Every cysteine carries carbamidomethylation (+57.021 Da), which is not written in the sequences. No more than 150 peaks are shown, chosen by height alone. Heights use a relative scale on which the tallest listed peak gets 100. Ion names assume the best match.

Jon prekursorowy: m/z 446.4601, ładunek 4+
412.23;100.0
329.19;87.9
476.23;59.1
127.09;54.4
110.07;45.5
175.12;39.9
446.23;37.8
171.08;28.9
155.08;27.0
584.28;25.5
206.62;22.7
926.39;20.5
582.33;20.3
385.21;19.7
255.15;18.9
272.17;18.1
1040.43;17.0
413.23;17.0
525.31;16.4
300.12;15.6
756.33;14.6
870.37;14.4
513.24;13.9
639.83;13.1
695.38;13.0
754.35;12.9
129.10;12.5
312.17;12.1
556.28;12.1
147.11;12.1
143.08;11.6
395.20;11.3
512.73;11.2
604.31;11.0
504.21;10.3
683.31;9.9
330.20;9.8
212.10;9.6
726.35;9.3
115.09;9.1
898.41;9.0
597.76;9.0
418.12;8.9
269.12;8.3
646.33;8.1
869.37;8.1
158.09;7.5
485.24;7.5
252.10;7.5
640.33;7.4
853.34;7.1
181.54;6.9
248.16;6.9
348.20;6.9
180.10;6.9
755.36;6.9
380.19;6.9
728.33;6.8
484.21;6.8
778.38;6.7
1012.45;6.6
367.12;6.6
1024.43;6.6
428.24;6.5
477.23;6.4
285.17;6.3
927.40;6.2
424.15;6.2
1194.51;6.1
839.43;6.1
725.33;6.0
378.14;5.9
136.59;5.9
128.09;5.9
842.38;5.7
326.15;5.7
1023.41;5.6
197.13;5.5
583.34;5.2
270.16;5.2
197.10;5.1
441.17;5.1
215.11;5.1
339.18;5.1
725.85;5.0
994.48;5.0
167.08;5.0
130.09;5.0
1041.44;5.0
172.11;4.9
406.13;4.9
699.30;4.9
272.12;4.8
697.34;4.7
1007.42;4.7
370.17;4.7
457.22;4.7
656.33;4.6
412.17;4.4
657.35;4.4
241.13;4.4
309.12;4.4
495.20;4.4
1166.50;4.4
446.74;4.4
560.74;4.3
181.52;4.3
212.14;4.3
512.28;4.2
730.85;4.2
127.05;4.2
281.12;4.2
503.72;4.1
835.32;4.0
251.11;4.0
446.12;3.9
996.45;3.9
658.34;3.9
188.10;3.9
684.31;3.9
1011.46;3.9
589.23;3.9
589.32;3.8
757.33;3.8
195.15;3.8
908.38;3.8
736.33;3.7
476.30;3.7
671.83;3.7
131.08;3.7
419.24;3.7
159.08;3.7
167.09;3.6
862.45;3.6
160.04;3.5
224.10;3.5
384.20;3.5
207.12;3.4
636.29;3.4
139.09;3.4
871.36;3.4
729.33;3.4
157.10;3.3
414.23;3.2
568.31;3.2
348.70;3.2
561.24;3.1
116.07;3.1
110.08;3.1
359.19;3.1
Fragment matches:
y1 +R	175.12
y2 +P	272.17
y2^2	136.59
y3 +G	329.19
y4 +M[Oxidation]	476.23
y6 +GL	646.33
y7^2 +P[Oxidation]	380.19
y13^2	671.83
b2 +GP	155.08
b3 +N	269.12
b4 +G	326.15
b5 +D	441.17
b8 +AGR	725.33
b11^2 +P[Oxidation]GE	512.73
b13 +P[Oxidation]G	1194.51
b13^2	597.76
b16^2 +LM[Oxidation]G	756.33
y1-17	158.09
y2-17	255.15
y3-17	312.17
y4-64	412.23
y5-64	525.31
y6-64	582.33
y7-64	695.38
y7-64^2	348.20
y13-64^2	639.83
b3-18	251.11
b3-17	252.10
b4-17	309.12
b5-17	424.15
b11-17	1007.42
b11-18^2	503.72
b11-17^2	504.21
b12-17^2	560.74
a2	127.09
a3	241.13
a8	697.34
int AGR	285.17
int P[Oxidation]GE	300.12
int GRP[Oxidation]G	384.20
a2 13C	128.09
y3 13C	330.20
y7-64^2 13C	348.70
y4-64 13C	413.23
y4-64 13C2	414.23
y4 13C	477.23
b12-17^2 13C	561.24
y6-64 13C	583.34
y13-64^2 13C	640.33
Proposed sequence: GPNGDAGRP[Oxidation]GEP[Oxidation]GLM[Oxidation]GPR
ID confidence: fair

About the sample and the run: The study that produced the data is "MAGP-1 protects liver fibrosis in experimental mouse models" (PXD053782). Organism: Mus musculus. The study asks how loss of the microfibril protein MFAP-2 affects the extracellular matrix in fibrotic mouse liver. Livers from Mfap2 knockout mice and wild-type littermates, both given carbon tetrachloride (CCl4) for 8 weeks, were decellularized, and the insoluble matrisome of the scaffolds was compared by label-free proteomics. Experimental condition: material: liver extracellular matrix scaffold; genotype: wild type (Mfap2+/+ littermate); treatment: carbon tetrachloride (CCl4) injection; time: 8 weeks of CCl4; extract: decellularized insoluble matrix, in-solution digest. The proteins had been digested by trypsin. Fragment spectra were generated by HCD and measured on LTQ Orbitrap Elite.